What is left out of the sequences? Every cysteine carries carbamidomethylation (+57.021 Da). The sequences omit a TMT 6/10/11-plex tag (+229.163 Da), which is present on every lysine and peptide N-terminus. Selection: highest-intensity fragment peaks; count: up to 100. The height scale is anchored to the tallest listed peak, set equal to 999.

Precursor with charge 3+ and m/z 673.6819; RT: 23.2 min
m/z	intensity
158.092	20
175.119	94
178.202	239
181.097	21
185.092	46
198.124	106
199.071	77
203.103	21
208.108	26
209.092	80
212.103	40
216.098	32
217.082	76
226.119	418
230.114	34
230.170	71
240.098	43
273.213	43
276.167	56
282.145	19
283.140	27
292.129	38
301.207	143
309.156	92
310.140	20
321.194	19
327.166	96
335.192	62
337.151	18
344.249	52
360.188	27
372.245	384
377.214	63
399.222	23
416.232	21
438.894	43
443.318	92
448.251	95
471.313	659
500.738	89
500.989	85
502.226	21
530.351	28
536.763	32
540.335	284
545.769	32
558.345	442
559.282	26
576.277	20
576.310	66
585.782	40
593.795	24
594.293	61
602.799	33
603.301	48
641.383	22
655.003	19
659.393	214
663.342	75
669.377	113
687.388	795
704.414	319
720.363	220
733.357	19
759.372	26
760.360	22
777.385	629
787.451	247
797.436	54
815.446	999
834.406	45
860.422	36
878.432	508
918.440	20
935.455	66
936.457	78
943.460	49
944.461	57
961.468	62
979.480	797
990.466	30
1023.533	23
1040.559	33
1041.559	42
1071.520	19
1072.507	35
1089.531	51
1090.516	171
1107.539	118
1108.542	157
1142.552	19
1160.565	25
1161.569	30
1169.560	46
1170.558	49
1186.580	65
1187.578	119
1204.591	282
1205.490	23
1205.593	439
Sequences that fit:
1. AAVSEQPQTTGGSQATTR (almost certain, 99%)
PTMs: only the fixed ones | Chemical formula: C79[13C]4H140N25[15N]O32 | Error: +0.4 ppm | Intensity explained: 79% | Cleavages seen: 17 of 17 | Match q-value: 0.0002 | Species: Mus musculus | Precursor neutral mass: 2018.024 Da | Residues the ladder does not order: none
Annotation: 158.092 is y1-17, 175.119 is y1, 185.092 is int. TT-18, 198.124 is int. QP-28, 199.071 is int. SE-18, 203.103 is int. TT, 212.103 is int. QT-18, 216.098 is int. SQ, 217.082 is int. SE, 226.119 is int. QP, 230.114 is int. QT, 230.170 is tag ion, 273.213 is a1, 276.167 is y2, 301.207 is b1, 309.156 is int. PQT-18, 327.166 is int. PQT, 344.249 is a2, 360.188 is y3-17, 372.245 is b2, 377.214 is y3, 443.318 is a3, 448.251 is y4, 471.313 is b3, 530.351 is a4, 540.335 is b4-18, 558.345 is b4, 559.282 is y5-17, 576.310 is y5, 593.795 is y12-18^2, 602.799 is y12^2, 603.301 is y12^2 isotope, 659.393 is a5, 663.342 is y6, 669.377 is b5-18, 687.388 is b5, 720.363 is y7, 759.372 is y8-18, 760.360 is y8-17, 777.385 is y8, 787.451 is a6, 797.436 is b6-18, 815.446 is b6, 860.422 is y9-18, 878.432 is y9, 961.468 is y10-18, 979.480 is y10, 1023.533 is b8-17, 1040.559 is b8, 1041.559 is b8 isotope, 1089.531 is y11-18, 1090.516 is y11-17, 1107.539 is y11, 1108.542 is y11 isotope, 1186.580 is y12-18, 1204.591 is y12

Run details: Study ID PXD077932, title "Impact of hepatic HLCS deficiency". Source organism: Mus musculus. The protein sample was treated with trypsin for digestion. Note that the data were acquired on Orbitrap Fusion Lumos with HCD fragmentation.